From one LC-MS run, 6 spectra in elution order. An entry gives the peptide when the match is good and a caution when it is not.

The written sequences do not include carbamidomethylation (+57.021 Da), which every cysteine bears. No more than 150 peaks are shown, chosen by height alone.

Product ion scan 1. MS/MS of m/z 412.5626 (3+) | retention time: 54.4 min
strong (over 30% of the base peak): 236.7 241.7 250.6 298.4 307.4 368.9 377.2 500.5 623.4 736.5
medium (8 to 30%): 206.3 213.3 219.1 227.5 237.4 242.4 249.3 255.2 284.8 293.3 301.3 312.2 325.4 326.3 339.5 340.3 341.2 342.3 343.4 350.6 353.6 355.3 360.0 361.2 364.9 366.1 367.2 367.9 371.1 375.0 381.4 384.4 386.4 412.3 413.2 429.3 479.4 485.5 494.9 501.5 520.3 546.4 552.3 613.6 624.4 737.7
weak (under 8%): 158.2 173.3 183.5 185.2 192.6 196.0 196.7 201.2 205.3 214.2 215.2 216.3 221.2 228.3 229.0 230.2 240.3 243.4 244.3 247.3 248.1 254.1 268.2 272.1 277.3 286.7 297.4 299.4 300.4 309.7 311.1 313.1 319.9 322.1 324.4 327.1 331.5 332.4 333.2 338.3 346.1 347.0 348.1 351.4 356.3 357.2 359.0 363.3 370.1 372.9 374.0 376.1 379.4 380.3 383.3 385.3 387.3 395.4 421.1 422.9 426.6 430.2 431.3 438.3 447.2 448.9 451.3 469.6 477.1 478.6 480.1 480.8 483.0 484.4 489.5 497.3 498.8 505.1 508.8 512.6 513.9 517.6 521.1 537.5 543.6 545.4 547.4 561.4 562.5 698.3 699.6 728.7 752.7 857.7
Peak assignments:
- 736.5: y_6
- 368.9: y_6++
- 623.4: y_5
- 250.6: b_5++
- 307.4: b_6++
- 241.7: b_5-H2O++
- 298.4: b_6-H2O++
- 500.5: b_5
- 737.7: y_6 isotope
- 361.2: y_3
- 312.2: y_5++
- 624.4: y_5 isotope
- 501.5: b_5 isotope
- 494.9: b_9++
- 429.3: b_4
- 364.9: b_7++
Candidate: GRNTALDFLTK (85%)

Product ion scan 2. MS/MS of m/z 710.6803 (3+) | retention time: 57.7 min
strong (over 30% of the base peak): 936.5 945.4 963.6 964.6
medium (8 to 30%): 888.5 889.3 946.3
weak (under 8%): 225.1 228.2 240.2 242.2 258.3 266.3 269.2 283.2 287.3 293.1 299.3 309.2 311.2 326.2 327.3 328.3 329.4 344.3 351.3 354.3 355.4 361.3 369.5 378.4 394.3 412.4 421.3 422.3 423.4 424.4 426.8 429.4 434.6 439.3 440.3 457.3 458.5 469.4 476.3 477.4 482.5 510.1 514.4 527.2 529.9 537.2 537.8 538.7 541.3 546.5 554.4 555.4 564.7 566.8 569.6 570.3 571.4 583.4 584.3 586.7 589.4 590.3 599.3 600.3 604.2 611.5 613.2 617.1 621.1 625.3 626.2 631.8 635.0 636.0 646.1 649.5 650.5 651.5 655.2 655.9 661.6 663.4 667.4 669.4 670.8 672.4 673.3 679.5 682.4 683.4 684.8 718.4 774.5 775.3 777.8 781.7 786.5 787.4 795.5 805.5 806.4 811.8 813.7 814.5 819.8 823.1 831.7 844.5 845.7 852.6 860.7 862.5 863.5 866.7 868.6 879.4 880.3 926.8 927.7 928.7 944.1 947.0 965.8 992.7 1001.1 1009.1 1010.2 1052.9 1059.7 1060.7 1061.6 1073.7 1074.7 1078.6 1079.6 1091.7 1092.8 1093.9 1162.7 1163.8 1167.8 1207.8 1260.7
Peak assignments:
- 945.4: y_16++
- 963.6: y_8
- 964.6: y_8 isotope
- 888.5: y_15++
- 831.7: y_14++
- 242.2: b_2
- 862.5: y_7
- 482.5: y_8++
- 541.3: y_4
- 805.5: y_6
- 635.0: b_11++
- 361.3: y_3-NH3
- 774.5: y_13++
- 1078.6: y_9
- 1009.1: y_17++
- 355.4: b_3
- 863.5: y_7 isotope
- 1079.6: y_9 isotope
- 806.4: y_6 isotope
Candidate: LQLNNLRAEDTGTYYCAK (99%)

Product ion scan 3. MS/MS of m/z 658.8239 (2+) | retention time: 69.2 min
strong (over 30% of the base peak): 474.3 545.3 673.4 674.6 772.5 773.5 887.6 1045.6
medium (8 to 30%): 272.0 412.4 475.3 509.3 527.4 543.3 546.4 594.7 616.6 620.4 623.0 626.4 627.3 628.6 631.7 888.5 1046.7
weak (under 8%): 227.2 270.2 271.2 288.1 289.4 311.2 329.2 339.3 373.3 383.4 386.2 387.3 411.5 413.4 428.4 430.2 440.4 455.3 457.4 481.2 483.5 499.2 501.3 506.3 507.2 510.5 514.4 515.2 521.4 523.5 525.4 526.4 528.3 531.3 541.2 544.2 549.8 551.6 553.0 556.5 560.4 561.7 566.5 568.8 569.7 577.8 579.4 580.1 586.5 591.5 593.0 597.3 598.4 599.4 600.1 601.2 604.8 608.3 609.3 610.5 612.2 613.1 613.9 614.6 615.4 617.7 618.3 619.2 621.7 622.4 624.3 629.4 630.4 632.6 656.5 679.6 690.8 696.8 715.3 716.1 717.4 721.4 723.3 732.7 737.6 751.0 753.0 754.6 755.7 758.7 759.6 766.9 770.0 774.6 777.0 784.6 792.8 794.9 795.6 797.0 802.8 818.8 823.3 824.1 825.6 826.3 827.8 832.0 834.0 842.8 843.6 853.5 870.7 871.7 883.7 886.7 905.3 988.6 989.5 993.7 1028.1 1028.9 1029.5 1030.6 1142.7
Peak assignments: no assignments
Candidate: unassigned

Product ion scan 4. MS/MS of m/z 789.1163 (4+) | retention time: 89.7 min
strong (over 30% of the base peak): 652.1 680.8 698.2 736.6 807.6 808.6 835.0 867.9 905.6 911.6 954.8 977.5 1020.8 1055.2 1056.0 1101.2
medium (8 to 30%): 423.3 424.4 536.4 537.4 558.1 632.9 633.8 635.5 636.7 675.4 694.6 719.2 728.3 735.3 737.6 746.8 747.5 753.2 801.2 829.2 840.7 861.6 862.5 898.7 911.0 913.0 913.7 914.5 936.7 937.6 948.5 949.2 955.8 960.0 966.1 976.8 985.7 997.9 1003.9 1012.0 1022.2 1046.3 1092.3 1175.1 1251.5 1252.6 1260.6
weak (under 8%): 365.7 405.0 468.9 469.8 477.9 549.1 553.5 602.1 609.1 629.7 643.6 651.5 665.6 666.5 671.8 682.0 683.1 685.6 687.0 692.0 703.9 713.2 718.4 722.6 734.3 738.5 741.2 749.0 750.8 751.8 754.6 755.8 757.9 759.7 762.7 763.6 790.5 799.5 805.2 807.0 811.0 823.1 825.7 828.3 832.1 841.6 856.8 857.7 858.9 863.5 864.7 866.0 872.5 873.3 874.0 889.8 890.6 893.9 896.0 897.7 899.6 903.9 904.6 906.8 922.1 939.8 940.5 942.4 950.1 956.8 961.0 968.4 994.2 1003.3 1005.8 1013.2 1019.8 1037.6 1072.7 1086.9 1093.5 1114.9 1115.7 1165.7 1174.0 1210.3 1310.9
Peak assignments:
- 807.6: y_7
- 736.6: y_6
- 680.8: b_18+++
- 1020.8: b_18++
- 808.6: y_7 isotope
- 652.1: b_17+++
- 954.8: y_8
- 423.3: y_3
- 536.4: y_4
- 737.6: y_6 isotope
- 635.5: y_5
- 913.0: b_15++
- 948.5: b_16++
- 1022.2: y_18++
- 955.8: y_8 isotope
- 558.1: y_9++
- 537.4: y_4 isotope
- 694.6: b_11++
- 424.4: y_3 isotope
Candidate: YYVHCTTEGYIHGENAGSCFATVLYLK (99%)

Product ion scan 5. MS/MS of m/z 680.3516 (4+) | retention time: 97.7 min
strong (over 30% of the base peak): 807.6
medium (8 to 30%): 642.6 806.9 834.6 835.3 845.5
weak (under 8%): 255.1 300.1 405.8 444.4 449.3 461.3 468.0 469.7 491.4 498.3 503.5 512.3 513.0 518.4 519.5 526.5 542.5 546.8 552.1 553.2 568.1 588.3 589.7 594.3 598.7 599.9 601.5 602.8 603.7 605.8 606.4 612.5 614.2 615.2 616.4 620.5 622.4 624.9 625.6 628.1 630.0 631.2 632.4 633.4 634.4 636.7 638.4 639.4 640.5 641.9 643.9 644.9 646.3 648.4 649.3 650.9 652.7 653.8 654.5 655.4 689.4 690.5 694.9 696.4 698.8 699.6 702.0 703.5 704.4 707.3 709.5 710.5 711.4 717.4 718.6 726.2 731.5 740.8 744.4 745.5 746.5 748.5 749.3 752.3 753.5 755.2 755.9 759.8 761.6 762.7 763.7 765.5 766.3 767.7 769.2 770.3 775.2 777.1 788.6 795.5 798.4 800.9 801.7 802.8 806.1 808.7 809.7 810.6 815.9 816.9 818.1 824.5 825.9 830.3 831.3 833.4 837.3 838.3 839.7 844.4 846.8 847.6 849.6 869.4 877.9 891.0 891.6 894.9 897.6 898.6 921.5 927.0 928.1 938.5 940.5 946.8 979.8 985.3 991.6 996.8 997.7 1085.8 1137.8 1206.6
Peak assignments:
- 807.6: y_23+++
- 845.5: y_24+++
- 834.6: y_16++
- 642.6: y_12++
- 709.5: y_6
- 526.5: b_11++
- 897.6: y_8
- 806.1: y_15++
- 810.6: y_7
- 891.0: y_17++
- 542.5: y_10++
- 710.5: y_6 isotope
Candidate: GGANPGFHEAIGDVLSLSVSTPSHLQK (99%)

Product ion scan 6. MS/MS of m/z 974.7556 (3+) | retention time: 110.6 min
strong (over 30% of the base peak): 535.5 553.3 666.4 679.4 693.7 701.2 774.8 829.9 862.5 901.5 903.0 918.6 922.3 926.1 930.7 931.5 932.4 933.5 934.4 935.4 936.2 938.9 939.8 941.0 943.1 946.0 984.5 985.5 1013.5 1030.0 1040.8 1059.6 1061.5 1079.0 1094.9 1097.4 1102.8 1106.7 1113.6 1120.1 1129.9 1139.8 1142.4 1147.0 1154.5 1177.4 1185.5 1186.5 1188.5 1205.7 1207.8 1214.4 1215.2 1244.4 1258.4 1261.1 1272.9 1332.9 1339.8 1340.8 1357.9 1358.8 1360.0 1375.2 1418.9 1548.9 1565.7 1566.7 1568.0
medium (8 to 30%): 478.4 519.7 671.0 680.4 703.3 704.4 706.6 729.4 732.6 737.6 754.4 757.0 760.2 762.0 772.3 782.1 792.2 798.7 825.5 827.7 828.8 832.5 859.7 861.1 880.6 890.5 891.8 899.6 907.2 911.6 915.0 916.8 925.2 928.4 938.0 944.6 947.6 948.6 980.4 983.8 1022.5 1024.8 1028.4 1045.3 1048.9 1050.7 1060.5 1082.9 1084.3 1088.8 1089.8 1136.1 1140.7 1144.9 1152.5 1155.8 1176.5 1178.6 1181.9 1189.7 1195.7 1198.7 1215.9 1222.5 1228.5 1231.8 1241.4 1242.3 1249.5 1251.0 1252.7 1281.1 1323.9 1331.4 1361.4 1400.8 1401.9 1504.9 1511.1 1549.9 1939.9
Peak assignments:
- 1357.9: y_12
- 1566.7: b_12 isotope
- 1565.7: b_12
- 1186.5: y_20++
- 932.4: y_16++
- 679.4: y_12++
- 1214.4: b_20++
- 1097.4: y_10
- 553.3: y_5
- 1358.8: y_12 isotope
- 1185.5: b_19++
- 666.4: y_6
- 1188.5: b_9
- 1059.6: b_8
- 984.5: y_9
- 737.6: y_7
- 1504.9: y_13
- 478.4: y_4-H2O
- 1060.5: b_8 isotope
- 1251.0: y_21++
- 1189.7: b_9 isotope
Candidate: CVYQACNYEETFPYICSALGSYAR (99%)

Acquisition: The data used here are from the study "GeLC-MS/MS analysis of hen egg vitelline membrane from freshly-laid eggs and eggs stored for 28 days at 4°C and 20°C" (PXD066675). The biological source of the sample is Gallus gallus. Sample details: strain: Lohmann Tradition laying hens; material: egg vitelline membrane; time: 0 days (freshly laid); treatment: none (freshly laid). Proteolysis: trypsin. Source instrument: LTQ Orbitrap Velos. Fragment m/z values are accurate only to about 0.5.